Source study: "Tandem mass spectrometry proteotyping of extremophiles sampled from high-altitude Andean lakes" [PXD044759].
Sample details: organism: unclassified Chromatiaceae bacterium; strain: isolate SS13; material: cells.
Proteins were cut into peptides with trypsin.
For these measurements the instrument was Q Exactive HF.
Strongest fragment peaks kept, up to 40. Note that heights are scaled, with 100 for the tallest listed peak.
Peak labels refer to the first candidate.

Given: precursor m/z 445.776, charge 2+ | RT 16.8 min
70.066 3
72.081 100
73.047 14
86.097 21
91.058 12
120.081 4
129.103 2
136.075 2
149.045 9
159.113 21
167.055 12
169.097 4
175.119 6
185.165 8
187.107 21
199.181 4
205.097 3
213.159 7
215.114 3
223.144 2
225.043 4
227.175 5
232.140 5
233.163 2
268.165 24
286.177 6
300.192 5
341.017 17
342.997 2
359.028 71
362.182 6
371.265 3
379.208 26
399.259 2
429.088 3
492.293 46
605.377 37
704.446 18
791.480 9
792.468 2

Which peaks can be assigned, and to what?
72.081 [imm(V)]; 86.097 [imm(L/I)]; 120.081 [imm(F)]; 159.113 [a2]; 169.097 [b2-H2O]; 175.119 [y1]; 185.165 [int(VL-CO)]; 187.107 [b2]; 199.181 [int(LI-CO)]; 205.097 [int(FG)]; 213.159 [int(VL)]; 215.114 [y2-NH3]; 227.175 [int(LI)]; 232.140 [y2]; 268.165 [b3-H2O]; 286.177 [b3]; 300.192 [int(SVL)]; 362.182 [y3-NH3]; 371.265 [a4]; 379.208 [y3]; 399.259 [b4]; 492.293 [y4]; 605.377 [y5]; 704.446 [y6]; 791.480 [y7]

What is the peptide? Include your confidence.
VSVLIFGR (99%)

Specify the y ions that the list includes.
y1, y2, y3, y4, y5, y6 and y7.

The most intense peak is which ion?
m/z 72.081 is labelled imm(V), which refers to the immonium ion of valine.

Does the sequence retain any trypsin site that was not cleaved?
None present.